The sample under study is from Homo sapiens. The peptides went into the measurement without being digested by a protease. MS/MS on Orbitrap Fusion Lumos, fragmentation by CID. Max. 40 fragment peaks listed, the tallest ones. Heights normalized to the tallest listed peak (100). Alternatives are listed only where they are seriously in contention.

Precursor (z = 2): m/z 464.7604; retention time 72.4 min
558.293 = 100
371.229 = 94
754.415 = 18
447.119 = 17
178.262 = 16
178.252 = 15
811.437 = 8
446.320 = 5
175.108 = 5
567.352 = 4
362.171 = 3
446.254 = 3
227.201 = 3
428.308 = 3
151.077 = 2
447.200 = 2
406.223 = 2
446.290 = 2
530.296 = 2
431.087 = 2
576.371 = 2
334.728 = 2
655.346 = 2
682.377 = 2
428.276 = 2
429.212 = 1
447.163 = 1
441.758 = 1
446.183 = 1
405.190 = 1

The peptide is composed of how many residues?
Number of residues: 9.

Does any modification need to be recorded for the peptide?
None.

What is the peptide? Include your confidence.
VFDPVPVGV
Confidence in the match: confident, 99%
Runners-up: none close

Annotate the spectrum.
y2 (175.11), b3 (362.17), y4 (371.23), a5 (530.30), b5 (558.29), y6 (567.35), b6 (655.35), y7 (682.38), b7 (754.42), b8 (811.44)

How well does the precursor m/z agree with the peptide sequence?
The calculated m/z equals 464.7606; accordingly, the error equals -0.3 ppm.

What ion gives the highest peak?
For m/z 558.293, the assignment is b5: the first 5 residues (VFDPV), charge 1+.

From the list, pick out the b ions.
b3, b5, b6, b7 and b8.